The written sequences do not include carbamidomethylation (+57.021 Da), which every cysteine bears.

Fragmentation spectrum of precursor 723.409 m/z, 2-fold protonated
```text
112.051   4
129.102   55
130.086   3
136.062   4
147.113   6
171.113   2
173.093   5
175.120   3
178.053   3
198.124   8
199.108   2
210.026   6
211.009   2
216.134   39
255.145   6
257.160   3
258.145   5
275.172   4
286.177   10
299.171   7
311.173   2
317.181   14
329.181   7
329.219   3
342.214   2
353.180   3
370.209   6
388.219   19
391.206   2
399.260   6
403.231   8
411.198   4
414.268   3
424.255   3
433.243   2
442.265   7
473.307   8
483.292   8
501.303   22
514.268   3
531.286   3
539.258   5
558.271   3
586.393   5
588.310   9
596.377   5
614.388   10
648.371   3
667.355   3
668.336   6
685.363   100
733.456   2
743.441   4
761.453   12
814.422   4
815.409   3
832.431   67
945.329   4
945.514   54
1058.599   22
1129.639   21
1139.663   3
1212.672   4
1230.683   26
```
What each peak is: y1-H2O = 129.102, y1-NH3 = 130.086, y1 = 147.113, internal TA = 173.093, b2-H2O = 198.124, b2-NH3 = 199.108, b2 = 216.134, y2-H2O = 257.160, y2-NH3 = 258.145, y2 = 275.172, internal TAI = 286.177, b3-H2O = 299.171, b3 = 317.181, y3-NH3 = 329.181, b4-H2O = 370.209, b4 = 388.219, internal TAII = 399.260, y4 = 403.231, internal PGQGA = 411.198, internal KTAI = 414.268, a5 = 473.307, b5-H2O = 483.292, b5 = 501.303, y5 = 531.286, internal PGQGAQ = 539.258, a6 = 586.393, y6 = 588.310, b6-H2O = 596.377, b6 = 614.388, y7-NH3 = 668.336, y7 = 685.363, a7 = 733.456, b7-H2O = 743.441, b7 = 761.453, y8-NH3 = 815.409, y8 = 832.431, y9 = 945.514, y10 = 1058.599, y11 = 1129.639, y12-H2O = 1212.672, y12 = 1230.683
Assignment: SKTAIIFPGQGAQK (0.99)
Modified residues: none | Monoisotopic mass: 1444.8038 Da | Intensity explained: 89% | Bond coverage: 11 of 13 | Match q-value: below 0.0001

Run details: organism=Staphylococcus aureus. The sample: material: cytoplasmic proteins; method: label-free nanoLC-MS/MS. Enzyme used for proteolysis: trypsin.